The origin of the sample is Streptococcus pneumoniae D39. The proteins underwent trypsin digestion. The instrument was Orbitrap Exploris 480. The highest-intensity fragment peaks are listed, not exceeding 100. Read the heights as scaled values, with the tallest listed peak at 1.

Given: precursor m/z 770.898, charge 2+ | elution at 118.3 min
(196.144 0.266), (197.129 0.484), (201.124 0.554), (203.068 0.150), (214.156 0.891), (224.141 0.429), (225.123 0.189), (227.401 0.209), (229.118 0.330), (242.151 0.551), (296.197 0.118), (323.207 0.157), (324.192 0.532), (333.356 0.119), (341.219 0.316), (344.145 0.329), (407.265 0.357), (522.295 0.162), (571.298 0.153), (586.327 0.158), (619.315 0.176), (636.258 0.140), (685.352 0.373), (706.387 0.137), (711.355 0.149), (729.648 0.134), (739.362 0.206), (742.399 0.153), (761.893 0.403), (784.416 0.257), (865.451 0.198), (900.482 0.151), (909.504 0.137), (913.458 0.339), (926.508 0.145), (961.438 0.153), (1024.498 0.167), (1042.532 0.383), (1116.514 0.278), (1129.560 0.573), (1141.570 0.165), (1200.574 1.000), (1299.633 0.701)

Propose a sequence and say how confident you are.
QLVASEEVYDFLK
How sure: 99%

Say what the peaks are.
201.124  internal EV-CO
214.156  a2
224.141  b2-H2O
225.123  b2-NH3
229.118  internal EV
242.151  b2
323.207  b3-H2O
324.192  b3-NH3
341.219  b3
407.265  y3
522.295  y4
685.352  y5
739.362  b7-H2O
761.893  precursor-H2O^2+
784.416  y6
913.458  y7
1024.498  y8-H2O
1116.514  b10-H2O
1129.560  y9
1200.574  y10
1299.633  y11

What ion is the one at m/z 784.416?
The peak at m/z 784.416 is assigned to y6, which represents the last 6 residues (VYDFLK), charge 1+.

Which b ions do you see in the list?
b2 and b3.

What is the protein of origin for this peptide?
Protein DpnD (dpnD, P0A3T4), residues 5 to 17.